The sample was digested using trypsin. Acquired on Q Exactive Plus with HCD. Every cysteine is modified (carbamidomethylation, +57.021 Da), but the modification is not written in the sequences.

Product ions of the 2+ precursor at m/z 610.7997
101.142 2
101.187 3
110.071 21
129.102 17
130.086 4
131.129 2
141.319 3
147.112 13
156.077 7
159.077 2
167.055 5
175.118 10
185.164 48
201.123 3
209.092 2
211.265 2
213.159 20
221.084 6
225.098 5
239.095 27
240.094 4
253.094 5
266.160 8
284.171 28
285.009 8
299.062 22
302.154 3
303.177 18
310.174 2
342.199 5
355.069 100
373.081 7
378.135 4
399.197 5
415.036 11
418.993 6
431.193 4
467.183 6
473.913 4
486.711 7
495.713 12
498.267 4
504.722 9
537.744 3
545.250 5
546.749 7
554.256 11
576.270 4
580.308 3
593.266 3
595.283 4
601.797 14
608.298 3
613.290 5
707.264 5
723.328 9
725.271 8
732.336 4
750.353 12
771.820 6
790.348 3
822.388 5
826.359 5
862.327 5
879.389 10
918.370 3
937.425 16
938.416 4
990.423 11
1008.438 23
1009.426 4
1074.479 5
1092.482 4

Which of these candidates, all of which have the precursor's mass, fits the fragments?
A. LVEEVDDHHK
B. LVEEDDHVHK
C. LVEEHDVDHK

Answer: C, LVEEHDVDHK. Matching the b and y ions to the spectrum gives 12 for A, 12 for B and 18 for C.

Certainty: 0.99
Peak assignments: Imm-H at 110.07, y(1)-H2O at 129.10, y(1)-NH3 at 130.09, y(1) at 147.11, a(2) at 185.16, b(2) at 213.16, int(HD-CO) at 225.10, int(HD) at 253.09, y(2)-H2O at 266.16, y(2) at 284.17, b(3) at 342.20, y(3) at 399.20, y(7)-H2O++ at 431.19, y(8)-H2O++ at 495.71, y(4) at 498.27, y(8)++ at 504.72, b(9)++ at 537.74, y(9)-H2O++ at 545.25, y(9)++ at 554.26, a(5) at 580.31, y(5)-H2O at 595.28, prec-H2O++ at 601.80, b(5) at 608.30, y(5) at 613.29, b(6) at 723.33, y(6)-H2O at 732.34, y(6) at 750.35, b(7) at 822.39, y(7) at 879.39, b(8) at 937.43, y(8)-H2O at 990.42, y(8) at 1008.44, b(9) at 1074.48